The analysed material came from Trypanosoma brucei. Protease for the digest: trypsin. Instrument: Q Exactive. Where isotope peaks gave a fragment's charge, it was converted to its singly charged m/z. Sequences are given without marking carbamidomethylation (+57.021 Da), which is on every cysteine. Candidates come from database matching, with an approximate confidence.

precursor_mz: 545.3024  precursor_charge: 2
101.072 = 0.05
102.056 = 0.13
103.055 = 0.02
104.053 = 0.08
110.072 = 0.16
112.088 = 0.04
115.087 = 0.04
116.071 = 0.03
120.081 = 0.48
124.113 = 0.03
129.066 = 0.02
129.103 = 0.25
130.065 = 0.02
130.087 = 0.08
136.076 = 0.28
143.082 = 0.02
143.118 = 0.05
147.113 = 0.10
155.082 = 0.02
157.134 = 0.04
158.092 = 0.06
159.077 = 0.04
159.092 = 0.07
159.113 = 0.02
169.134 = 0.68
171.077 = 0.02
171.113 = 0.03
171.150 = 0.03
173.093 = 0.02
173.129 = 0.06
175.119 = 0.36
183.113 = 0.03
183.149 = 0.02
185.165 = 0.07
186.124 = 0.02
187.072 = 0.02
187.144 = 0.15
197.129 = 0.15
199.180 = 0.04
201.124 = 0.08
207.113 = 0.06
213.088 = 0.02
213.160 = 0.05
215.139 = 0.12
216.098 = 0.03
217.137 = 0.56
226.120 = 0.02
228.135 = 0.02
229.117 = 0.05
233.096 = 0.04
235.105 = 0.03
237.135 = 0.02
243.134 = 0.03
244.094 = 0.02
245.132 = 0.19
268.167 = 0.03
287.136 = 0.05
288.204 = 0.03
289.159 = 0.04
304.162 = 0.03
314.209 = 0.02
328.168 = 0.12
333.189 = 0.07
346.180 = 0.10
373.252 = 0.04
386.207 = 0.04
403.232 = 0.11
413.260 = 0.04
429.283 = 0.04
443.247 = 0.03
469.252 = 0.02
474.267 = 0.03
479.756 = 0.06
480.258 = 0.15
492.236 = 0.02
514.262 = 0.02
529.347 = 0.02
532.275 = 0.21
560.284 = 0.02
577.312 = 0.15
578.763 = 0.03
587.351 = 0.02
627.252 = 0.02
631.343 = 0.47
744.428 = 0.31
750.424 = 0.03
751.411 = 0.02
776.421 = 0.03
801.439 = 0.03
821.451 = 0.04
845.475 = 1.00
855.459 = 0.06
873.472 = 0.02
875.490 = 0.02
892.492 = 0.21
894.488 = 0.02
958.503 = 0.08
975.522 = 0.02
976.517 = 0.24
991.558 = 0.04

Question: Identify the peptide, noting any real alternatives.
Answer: IMTLVEVER, 99%

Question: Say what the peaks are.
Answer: 175.119 = y1; 304.162 = y2; 403.232 = y3; 532.275 = y4; 631.343 = y5; 744.428 = y6; 845.475 = y7; 976.517 = y8; 245.132 = b2; 346.180 = b3; 158.092 = y1-NH3; 287.136 = y2-NH3; 386.207 = y3-NH3; 514.262 = y4-H2O; 958.503 = y8-H2O; 479.756 = y8-H2O++; 328.168 = b3-H2O; 217.137 = a2; 185.165 = internal-LV-CO; 187.144 = internal-TL-CO; 197.129 = internal-TL-H2O; 201.124 = internal-VE-CO; 213.160 = internal-LV; 215.139 = internal-TL; 229.117 = internal-VE; 233.096 = internal-MT; 314.209 = internal-TLV; 102.056 = imm E; 104.053 = imm M; 112.088 = imm R-NH3

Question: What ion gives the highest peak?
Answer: m/z 845.475 corresponds to y7, i.e. the last 7 residues (TLVEVER), charge 1+.

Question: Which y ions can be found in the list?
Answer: y1, y2, y3, y4, y5, y6, y7 and y8.